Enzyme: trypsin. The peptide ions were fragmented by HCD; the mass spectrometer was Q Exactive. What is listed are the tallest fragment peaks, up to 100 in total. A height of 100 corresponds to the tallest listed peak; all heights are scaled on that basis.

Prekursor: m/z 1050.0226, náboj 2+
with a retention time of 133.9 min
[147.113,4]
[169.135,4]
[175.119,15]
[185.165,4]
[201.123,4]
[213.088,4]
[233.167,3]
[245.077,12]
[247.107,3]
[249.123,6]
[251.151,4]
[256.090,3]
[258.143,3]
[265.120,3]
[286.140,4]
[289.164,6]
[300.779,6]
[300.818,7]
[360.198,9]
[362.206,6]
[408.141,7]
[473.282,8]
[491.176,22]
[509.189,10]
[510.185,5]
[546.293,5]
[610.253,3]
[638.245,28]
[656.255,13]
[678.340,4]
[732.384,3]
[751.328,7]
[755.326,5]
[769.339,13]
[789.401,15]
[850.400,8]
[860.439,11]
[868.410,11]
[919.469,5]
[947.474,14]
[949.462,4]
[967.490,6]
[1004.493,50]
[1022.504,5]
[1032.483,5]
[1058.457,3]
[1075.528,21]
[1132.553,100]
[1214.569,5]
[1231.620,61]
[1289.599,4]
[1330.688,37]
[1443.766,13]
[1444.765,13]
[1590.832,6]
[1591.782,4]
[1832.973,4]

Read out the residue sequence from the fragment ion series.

A precursor at m/z 1050.0226 with charge 2+ means a neutral mass of 2098.031 Da.

Starting from water plus a proton (19.018), the y series reads from the C-terminus:
y1 175.119: +156.101 = R
y2 289.164: +114.045 = N
y3 360.198: +71.034 = A
y4 473.282: +113.084 = L/I
y6 732.384: +259.102 = a gap that may be C(+57.02) + V, or M + Q (this step gives no order)
y7 789.401: +57.017 = G
y8 860.439: +71.038 = A
y9 947.474: +87.035 = S
y10 1004.493: +57.019 = G
y11 1075.528: +71.035 = A
y12 1132.553: +57.025 = G
y13 1231.620: +99.067 = V
y14 1330.688: +99.068 = V
y15 1443.766: +113.078 = L/I
y16 1590.832: +147.066 = F
Remainder from the last y ion to MH+: 508.21 = residues not identified by this step

The b-ion series, read from the N-terminus, with a start of 1.007 (one proton):
b2 245.077: +244.070 = a gap that may be D + E, or M(+15.99) + P (this step gives no order)
b3 408.141: +163.064 = Y
b4 509.189: +101.048 = T
b5 656.255: +147.066 = F
b6 769.339: +113.084 = L/I
b7 868.410: +99.071 = V

What the steps support is {244.070}YTFLVVGAGSAG{259.102}LANR; they leave the rest open. Mass does not tell L from I, so L stands for either.

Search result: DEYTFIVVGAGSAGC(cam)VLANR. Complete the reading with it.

244.070: DE, 244.070 by calculation
259.102: C(cam)V, 259.099 by calculation
Total: 2098.015 Da calculated, 2098.031 Da from the precursor.

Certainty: probable
Marked peaks: 175.119: y1; 245.077: b2; 247.107: internal YT-18; 249.123: internal TF; 265.120: internal YT; 289.164: y2; 360.198: y3; 362.206: internal TFI; 408.141: b3; 473.282: y4; 491.176: b4-18; 509.189: b4; 638.245: b5-18; 656.255: b5; 732.384: y6; 751.328: b6-18; 769.339: b6; 789.401: y7; 850.400: b7-18; 860.439: y8; 868.410: b7; 919.469: y18-17^2; 947.474: y9; 949.462: b8-18; 1004.493: y10; 1075.528: y11; 1132.553: y12; 1231.620: y13; 1330.688: y14; 1443.766: y15; 1444.765: y15 13C; 1590.832: y16